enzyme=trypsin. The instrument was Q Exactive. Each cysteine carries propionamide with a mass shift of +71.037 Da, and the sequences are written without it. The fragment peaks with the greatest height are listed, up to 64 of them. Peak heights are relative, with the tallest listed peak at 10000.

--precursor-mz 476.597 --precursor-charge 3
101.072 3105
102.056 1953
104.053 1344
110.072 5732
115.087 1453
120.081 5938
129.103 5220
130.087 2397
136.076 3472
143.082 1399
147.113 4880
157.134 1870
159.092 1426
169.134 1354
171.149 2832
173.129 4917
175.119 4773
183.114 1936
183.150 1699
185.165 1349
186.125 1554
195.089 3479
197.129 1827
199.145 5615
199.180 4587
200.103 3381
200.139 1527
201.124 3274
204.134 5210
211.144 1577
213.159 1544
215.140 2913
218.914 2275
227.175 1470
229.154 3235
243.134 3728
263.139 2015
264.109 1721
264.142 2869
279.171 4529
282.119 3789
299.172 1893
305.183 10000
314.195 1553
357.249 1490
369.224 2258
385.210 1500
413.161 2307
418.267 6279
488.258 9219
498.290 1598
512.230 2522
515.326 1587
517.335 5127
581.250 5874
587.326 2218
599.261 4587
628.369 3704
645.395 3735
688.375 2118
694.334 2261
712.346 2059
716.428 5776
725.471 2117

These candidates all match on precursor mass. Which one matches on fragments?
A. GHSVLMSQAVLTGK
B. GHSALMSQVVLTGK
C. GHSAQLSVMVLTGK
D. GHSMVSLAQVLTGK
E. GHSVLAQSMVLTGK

D
Ion types: b and y; matched: 9 for A, 7 for B, 7 for C, 13 for D and 7 for E.

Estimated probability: 99%
Peak identities:
147.113: y(1)
204.134: y(2)
305.183: y(3)
418.267: y(4)
517.335: y(5)
645.395: y(6)
716.428: y(7)
195.089: b(2)
282.119: b(3)
413.161: b(4)
512.230: b(5)
599.261: b(6)
712.346: b(7)
129.103: y(1)-H2O
130.087: y(1)-NH3
186.125: y(2)-H2O
201.124: y(4)-NH3++
628.369: y(6)-NH3
314.195: y(6)-H2O++
264.109: b(3)-H2O
581.250: b(6)-H2O
694.334: b(7)-H2O
185.165: int(VL-CO)
197.129: int(LT-H2O)
200.103: int(AQ)
213.159: int(VL)
215.140: int(LT)
299.172: int(AQV)
101.072: immonium Q
104.053: immonium M
110.072: immonium H